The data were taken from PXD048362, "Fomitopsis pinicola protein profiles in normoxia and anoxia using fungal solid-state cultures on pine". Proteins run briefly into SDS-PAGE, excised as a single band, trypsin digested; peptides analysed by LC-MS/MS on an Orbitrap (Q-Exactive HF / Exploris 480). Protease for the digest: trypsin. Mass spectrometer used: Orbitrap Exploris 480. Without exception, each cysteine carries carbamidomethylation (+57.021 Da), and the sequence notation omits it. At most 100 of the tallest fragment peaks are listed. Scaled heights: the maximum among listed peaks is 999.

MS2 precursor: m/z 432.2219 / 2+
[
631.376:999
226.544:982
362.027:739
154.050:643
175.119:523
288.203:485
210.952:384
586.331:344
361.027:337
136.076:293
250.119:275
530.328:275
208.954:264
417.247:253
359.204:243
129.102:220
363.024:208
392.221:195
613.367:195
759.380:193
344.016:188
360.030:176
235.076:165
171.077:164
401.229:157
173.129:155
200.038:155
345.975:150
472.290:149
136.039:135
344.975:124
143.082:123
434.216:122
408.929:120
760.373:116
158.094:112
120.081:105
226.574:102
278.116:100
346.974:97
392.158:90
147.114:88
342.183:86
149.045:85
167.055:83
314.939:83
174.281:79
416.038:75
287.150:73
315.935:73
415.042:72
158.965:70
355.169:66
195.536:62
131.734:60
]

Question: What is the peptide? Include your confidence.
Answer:
- NYNLPSR	high, 90%

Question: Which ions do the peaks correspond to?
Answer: y1 175.119 | y5 586.331 | imm. Y 136.076 | a2 250.119 | y3 359.204 | y4 472.290 | y1-NH3 158.094 | b2 278.116 | b3 392.158 | y3-NH3 342.183

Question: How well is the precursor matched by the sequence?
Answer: Compared with the calculated m/z (432.2221), the error amounts to -0.5 ppm.

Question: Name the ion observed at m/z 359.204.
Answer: m/z 359.204 is due to y3, that is, the last 3 residues (PSR), charge 1+.